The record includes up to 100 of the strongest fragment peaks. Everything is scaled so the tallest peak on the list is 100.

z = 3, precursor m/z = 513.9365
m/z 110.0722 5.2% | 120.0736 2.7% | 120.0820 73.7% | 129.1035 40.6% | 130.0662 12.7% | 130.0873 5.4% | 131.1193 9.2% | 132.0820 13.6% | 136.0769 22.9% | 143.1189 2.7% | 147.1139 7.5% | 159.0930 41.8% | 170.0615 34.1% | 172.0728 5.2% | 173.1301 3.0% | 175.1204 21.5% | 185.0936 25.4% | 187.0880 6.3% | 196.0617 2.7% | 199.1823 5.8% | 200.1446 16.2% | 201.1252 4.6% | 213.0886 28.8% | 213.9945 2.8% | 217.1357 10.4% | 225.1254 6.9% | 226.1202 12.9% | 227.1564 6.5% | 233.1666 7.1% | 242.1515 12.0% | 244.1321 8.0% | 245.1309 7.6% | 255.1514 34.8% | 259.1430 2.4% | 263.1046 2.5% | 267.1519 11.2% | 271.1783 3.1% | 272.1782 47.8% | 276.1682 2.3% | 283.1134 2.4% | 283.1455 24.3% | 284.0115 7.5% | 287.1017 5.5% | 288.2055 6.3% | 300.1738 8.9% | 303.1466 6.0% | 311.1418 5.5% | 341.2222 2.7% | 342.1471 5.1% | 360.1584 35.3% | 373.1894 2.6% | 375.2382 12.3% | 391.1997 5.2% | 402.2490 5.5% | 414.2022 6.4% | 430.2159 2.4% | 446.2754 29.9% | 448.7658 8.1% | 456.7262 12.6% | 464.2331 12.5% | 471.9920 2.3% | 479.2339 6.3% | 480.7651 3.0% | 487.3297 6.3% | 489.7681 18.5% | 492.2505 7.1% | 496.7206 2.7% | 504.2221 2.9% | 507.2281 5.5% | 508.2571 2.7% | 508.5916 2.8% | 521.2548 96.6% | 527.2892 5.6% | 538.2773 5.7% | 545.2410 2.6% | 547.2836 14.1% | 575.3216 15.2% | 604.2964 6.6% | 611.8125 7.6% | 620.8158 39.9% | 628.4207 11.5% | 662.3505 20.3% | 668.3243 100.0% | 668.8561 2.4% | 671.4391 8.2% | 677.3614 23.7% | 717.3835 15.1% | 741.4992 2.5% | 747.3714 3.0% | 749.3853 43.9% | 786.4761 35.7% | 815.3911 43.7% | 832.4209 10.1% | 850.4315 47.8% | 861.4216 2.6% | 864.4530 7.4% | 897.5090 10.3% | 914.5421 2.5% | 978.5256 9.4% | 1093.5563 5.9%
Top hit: WLFDKTSSEASIR, confident
Mods: none; Calculated mass: 1538.7729 Da; Intensity explained: 37%; From protein: Mechanosensitive cation channel TMEM63A (TMEM63A, O94886); Taxon: Homo sapiens
Labelled peaks: y1 = 175.1204, y2 = 288.2055, y3 = 375.2382, y4 = 446.2754, y5 = 575.3216, y6 = 662.3505, y7 = 749.3853, y8 = 850.4315, y9 = 978.5256, y9^2 = 489.7681, y10 = 1093.5563, y10^2 = 547.2836, y11^2 = 620.8158, y12^2 = 677.3614, b2 = 300.1738, y2-NH3 = 271.1783, y8-H2O = 832.4209, y9-H2O^2 = 480.7651, y10-H2O^2 = 538.2773, y11-H2O^2 = 611.8125, b7-NH3 = 861.4216, a2 = 272.1782, prec-NH3^3 = 508.2571, internal-FDK = 391.1997, internal-FDKT = 492.2505, immonium F = 120.0820, immonium W = 159.0930, prec-NH3^3+i = 508.5916

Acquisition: Sample origin: Homo sapiens. Enzyme: trypsin. The data were collected using HCD fragmentation.